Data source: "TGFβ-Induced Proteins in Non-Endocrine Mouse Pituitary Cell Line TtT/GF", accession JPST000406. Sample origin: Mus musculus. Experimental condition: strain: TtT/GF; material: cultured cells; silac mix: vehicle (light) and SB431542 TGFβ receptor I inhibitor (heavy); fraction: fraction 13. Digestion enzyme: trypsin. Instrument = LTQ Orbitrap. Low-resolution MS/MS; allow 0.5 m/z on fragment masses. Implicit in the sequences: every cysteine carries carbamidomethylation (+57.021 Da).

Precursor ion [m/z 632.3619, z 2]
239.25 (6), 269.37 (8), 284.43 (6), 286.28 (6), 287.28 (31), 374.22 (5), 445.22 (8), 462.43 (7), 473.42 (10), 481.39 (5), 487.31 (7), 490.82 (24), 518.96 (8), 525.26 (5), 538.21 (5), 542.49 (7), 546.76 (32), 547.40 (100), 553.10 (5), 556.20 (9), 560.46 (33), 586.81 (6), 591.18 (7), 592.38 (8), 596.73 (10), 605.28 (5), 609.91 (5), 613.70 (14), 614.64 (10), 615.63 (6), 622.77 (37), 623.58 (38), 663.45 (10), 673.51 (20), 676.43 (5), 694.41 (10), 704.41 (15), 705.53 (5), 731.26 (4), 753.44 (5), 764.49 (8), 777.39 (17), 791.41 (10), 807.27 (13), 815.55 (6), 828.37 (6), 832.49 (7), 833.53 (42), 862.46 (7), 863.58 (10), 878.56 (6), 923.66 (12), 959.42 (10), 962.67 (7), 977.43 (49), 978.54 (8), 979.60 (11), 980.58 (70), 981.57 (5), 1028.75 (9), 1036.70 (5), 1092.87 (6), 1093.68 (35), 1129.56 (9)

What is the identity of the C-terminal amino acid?
It is lysine (K).

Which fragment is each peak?
269.37: y2-H2O
287.28: y2
473.42: y4
490.82: y8²⁺
542.49: y5-H2O
547.40: y9²⁺
560.46: y5
623.58: prec-H2O²⁺
673.51: y6
676.43: a6
704.41: b6
705.53: b6 13C
791.41: b7
815.55: y7-H2O
833.53: y7
862.46: b8
959.42: b9-H2O
977.43: b9
978.54: b9 13C
980.58: y8
981.57: y8 13C
1093.68: y9

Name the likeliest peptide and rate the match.
AVIFCLSADK[Label:13C(6)]K[Label:13C(6)] (firm)